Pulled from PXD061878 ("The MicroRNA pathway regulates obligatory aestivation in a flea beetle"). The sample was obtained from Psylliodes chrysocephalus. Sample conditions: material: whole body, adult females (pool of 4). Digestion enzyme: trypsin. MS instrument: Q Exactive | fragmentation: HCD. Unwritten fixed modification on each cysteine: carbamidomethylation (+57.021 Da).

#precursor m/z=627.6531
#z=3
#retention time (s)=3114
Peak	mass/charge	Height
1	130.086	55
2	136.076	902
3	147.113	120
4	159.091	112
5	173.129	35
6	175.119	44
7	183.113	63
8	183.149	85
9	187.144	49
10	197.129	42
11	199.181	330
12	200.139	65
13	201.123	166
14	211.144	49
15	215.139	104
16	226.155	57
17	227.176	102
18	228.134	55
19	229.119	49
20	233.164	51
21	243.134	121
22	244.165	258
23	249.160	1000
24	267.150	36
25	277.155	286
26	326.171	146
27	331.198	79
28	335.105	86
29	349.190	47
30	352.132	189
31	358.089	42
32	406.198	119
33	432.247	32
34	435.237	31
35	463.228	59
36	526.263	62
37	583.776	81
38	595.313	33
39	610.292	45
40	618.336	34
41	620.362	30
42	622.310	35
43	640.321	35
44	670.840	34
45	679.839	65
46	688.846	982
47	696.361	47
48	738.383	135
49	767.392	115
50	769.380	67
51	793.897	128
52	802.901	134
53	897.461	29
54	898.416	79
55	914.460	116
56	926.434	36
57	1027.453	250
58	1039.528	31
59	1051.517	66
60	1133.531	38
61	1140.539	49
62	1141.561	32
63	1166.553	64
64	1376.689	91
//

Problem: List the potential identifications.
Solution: YIEVPLDHFATYTSPK (confident)

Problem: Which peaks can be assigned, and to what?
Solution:
ion	m/z
y1-NH3	130.09
immonium Y	136.08
y1	147.11
int(PL-CO)	183.15
int(VP)	197.13
int(EV-CO)	201.12
int(PL)	211.14
int(IE-CO)	215.14
y2-H2O	226.16
int(EV)	229.12
int(IE)	243.13
y2	244.17
a2	249.16
b2	277.16
int(EVP)	326.17
y3	331.20
b3	406.20
y4	432.25
int(PLDH)	463.23
y9++	526.26
y10++	583.78
y5	595.31
y11++	640.32
y12-H2O++	679.84
y12++	688.85
y6	696.36
y13++	738.38
y7	767.39
y14-H2O++	793.90
y14++	802.90
y8	914.46
y9	1051.52
y10	1166.55
y12	1376.69

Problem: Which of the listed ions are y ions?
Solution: y1, y2, y3, y4, y5, y6, y7, y8, y9, y10, y11, y12, y13 and y14.